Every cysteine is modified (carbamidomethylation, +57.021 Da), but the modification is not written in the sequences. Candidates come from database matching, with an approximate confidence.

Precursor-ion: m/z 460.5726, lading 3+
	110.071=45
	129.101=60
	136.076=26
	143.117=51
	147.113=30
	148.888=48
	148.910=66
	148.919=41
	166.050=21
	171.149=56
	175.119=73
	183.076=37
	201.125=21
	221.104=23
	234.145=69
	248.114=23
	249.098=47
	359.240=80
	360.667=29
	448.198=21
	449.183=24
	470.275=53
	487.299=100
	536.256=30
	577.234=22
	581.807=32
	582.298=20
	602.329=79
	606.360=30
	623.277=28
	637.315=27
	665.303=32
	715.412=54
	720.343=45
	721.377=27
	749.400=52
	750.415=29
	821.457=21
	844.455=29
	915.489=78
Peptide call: AQQHAELDQALR - 99%
Theoretical neutral mass: 1378.6953 Da | Mass error: +0.5 ppm | Intensity explained: 45% | Bond coverage: 7 of 11 | From protein: Uncharacterized protein (TGME49_289540, S8EZZ7) | Protein positions: 313-324 | Protein's organism: Toxoplasma gondii | Neutral mass: 1378.696 Da | Order taken from the database: A1-H4, A10-L11
Peak annotations:
	110.071=45 imm(H)
	129.101=60 ?
	136.076=26 ?
	143.117=51 ?
	147.113=30 ?
	148.888=48 ?
	148.910=66 ?
	148.919=41 ?
	166.050=21 ?
	171.149=56 ?
	175.119=73 y1
	183.076=37 b2-17
	201.125=21 ?
	221.104=23 ?
	234.145=69 ?
	248.114=23 ?
	249.098=47 ?
	359.240=80 y3
	360.667=29 ?
	448.198=21 b4-17
	449.183=24 ?
	470.275=53 y4-17
	487.299=100 y4
	536.256=30 b5
	577.234=22 ?
	581.807=32 y10-18^2
	582.298=20 y10-17^2
	602.329=79 y5
	606.360=30 ?
	623.277=28 ?
	637.315=27 ?
	665.303=32 b6
	715.412=54 y6
	720.343=45 ?
	721.377=27 ?
	749.400=52 ?
	750.415=29 ?
	821.457=21 ?
	844.455=29 y7
	915.489=78 y8

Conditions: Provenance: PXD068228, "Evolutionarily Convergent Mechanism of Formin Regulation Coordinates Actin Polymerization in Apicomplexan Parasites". Sample species: Toxoplasma gondii ME49. Conditions of this sample: strain: ME49; extract: in-gel tryptic digest. Proteolysis was carried out with trypsin. Run on Orbitrap Eclipse.